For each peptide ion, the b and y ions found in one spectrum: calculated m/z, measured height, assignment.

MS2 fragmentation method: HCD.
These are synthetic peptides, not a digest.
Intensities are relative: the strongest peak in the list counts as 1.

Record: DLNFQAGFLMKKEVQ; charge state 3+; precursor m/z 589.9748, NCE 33
1150.629 <0.10> = y10
1079.592 <0.10> = y9
875.502 <0.14> = y7
770.403 <0.43> = y13^2
762.418 <0.33> = y6
761.890 <0.29> = b13^2
713.382 <0.33> = y12^2
697.368 <0.10> = b12^2
639.847 <0.24> = y11^2
575.818 <0.43> = y10^2
540.299 <0.19> = y9^2
511.789 <0.05> = y8^2
503.282 <0.19> = y4
490.230 <0.05> = b4
343.161 <0.29> = b3
246.145 <0.10> = y2
229.118 <1.00> = b2
147.076 <0.43> = y1

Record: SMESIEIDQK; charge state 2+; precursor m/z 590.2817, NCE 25
961.484 <1.00> = y8
832.441 <0.63> = y7
745.409 <0.17> = y6
677.281 <0.05> = b6
632.325 <0.41> = y5
546.766 <0.05> = y9^2
503.282 <0.21> = y4
481.245 <0.04> = y8^2
435.154 <0.09> = b4
390.198 <0.27> = y3
348.122 <0.19> = b3
275.171 <0.13> = y2
219.080 <0.55> = b2
147.113 <0.25> = y1

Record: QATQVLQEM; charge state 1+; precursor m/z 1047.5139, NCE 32
898.463 <0.07> = b8
769.420 <0.12> = b7
641.362 <0.26> = b6
528.278 <0.89> = b5
520.244 <0.07> = y4
429.209 <0.86> = b4
407.159 <0.21> = y3
301.151 <1.00> = b3
279.101 <0.09> = y2
200.103 <0.46> = b2
150.058 <0.23> = y1

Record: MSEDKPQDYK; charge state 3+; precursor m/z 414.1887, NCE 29
893.436 <0.21> = y7
778.409 <0.10> = y6
650.314 <0.83> = y5
555.259 <0.84> = y9^2
553.262 <0.04> = y4
511.743 <0.08> = y8^2
447.222 <0.18> = y7^2
425.203 <0.09> = y3
389.708 <0.07> = y6^2
325.661 <0.02> = y5^2
310.176 <1.00> = y2
219.080 <0.09> = b2
147.113 <0.28> = y1

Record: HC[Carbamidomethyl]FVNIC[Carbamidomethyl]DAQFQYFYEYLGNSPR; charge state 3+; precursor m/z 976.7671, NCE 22
1830.773 <0.06> = b14
1536.712 <0.18> = y12
1520.641 <0.17> = b12
1408.653 <0.41> = y11
1392.582 <0.20> = b11
1329.065 <0.23> = b21^2
1285.549 <0.06> = b20^2
1228.527 <0.13> = b19^2
1200.017 <0.18> = b18^2
1143.475 <0.35> = b17^2
1117.455 <0.18> = b9
1098.521 <0.63> = y9
1079.470 <0.06> = y17^2
1061.943 <0.45> = b16^2
1046.418 <0.10> = b8
997.422 <0.25> = b15^2
935.458 <0.45> = y8
931.391 <0.11> = b7
915.890 <0.34> = b14^2
906.423 <0.02> = y14^2
842.356 <1.00> = b13^2
806.416 <0.48> = y7
771.361 <0.40> = b6
768.859 <0.10> = y12^2
760.824 <0.33> = b12^2
704.830 <0.05> = y11^2
696.795 <0.41> = b11^2
658.277 <0.10> = b5
643.352 <0.35> = y6
623.261 <0.17> = b10^2
559.231 <0.16> = b9^2
549.764 <0.02> = y9^2
544.234 <0.12> = b4
530.268 <0.96> = y5
523.713 <0.09> = b8^2
473.247 <0.21> = y4
445.165 <0.02> = b3
386.184 <0.02> = b6^2
359.204 <0.41> = y3
272.172 <0.35> = y2

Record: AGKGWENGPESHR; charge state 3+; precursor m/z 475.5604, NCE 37
925.412 <0.08> = y8
800.369 <0.05> = b8
796.370 <0.20> = y7
682.327 <0.41> = y6
677.318 <0.03> = y12^2
648.808 <0.04> = y11^2
629.304 <0.22> = b6
625.305 <0.71> = y5
528.253 <0.79> = y4
500.262 <0.17> = b5
399.210 <1.00> = y3
398.688 <0.03> = y7^2
341.667 <0.16> = y6^2
314.182 <0.12> = b4
313.156 <0.44> = y5^2
312.178 <0.28> = y2
257.161 <0.11> = b3
200.109 <0.07> = y3^2
175.119 <0.68> = y1
156.593 <0.05> = y2^2
129.066 <0.11> = b2

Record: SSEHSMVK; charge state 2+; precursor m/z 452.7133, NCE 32
817.387 <0.13> = y7
758.314 <0.16> = b7
730.355 <0.36> = y6
659.245 <0.33> = b6
601.313 <0.55> = y5
528.205 <0.44> = b5
464.254 <0.48> = y4
441.173 <0.23> = b4
409.197 <0.54> = y7^2
377.222 <0.13> = y3
365.681 <0.14> = y6^2
330.126 <0.05> = b6^2
301.160 <0.29> = y5^2
246.181 <0.37> = y2
175.071 <0.22> = b2
147.113 <1.00> = y1

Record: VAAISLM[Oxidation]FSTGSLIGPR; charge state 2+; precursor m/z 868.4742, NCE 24
1565.836 <0.01> = y15
1494.798 <0.03> = y14
1464.777 <0.02> = b15
1407.755 <0.15> = b14
1381.714 <0.81> = y13
1294.671 <0.34> = b13
1181.587 <0.69> = b12
1094.555 <0.03> = b11
1037.534 <0.02> = b10
1034.563 <0.67> = y10
936.486 <0.04> = b9
887.495 <0.60> = y9
849.454 <0.14> = b8
818.940 <0.02> = y16^2
800.462 <0.30> = y8
783.421 <0.16> = y15^2
747.903 <0.25> = y14^2
702.385 <0.18> = b7
699.415 <0.34> = y7
691.361 <0.10> = y13^2
642.393 <0.16> = y6
555.350 <0.26> = b6
442.266 <0.36> = b5
355.234 <0.26> = b4
329.193 <1.00> = y3
272.172 <0.15> = y2
242.150 <0.62> = b3
175.119 <0.02> = y1
171.113 <0.11> = b2

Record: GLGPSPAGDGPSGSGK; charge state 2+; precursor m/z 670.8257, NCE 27
1170.539 <0.07> = y14
1137.517 <0.01> = b14
1113.517 <0.06> = y13
1016.464 <0.10> = y12
929.432 <0.62> = y11
832.380 <0.06> = y10
761.342 <0.17> = y9
752.357 <0.04> = b9
704.321 <0.04> = y8
642.315 <0.05> = y15^2
589.294 <0.19> = y7
585.773 <1.00> = y14^2
580.309 <0.06> = b7
557.262 <0.47> = y13^2
532.273 <0.03> = y6
508.736 <0.07> = y12^2
465.220 <0.39> = y11^2
412.219 <0.16> = b5
348.188 <0.04> = y4
325.187 <0.02> = b4
291.166 <0.02> = y3
228.134 <0.05> = b3
204.134 <0.04> = y2
171.113 <0.05> = b2
147.113 <0.01> = y1

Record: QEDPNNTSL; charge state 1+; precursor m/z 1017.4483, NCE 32
886.354 <0.11> = b8
799.322 <0.19> = b7
760.347 <0.13> = y7
698.274 <0.08> = b6
645.320 <1.00> = y6
584.231 <0.11> = b5
470.188 <0.06> = b4
434.225 <0.07> = y4
373.135 <0.27> = b3
219.134 <0.04> = y2

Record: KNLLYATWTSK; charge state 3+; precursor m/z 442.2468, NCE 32
856.420 <0.11> = y7
703.414 <0.16> = b6
693.357 <0.47> = y6
632.377 <0.44> = b5
622.320 <0.69> = y5
521.272 <0.60> = y4
469.313 <0.91> = b4
356.229 <0.60> = b3
335.193 <1.00> = y3
311.663 <0.09> = y5^2
261.140 <0.04> = y4^2
243.145 <0.20> = b2
234.145 <0.64> = y2
147.113 <0.42> = y1

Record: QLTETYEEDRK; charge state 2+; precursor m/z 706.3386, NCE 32
1283.611 <0.09> = y10
1170.527 <1.00> = y9
1069.480 <0.42> = y8
940.437 <0.75> = y7
839.389 <0.59> = y6
676.326 <0.41> = y5
642.309 <0.06> = y10^2
633.286 <0.27> = b10^2
585.767 <0.16> = y9^2
573.288 <0.01> = b5
547.283 <0.22> = y4
535.243 <0.06> = y8^2
472.240 <0.02> = b4
470.722 <0.12> = y7^2
420.198 <0.03> = y6^2
418.241 <0.20> = y3
343.198 <0.11> = b3
303.214 <0.36> = y2
242.150 <0.28> = b2
147.113 <0.03> = y1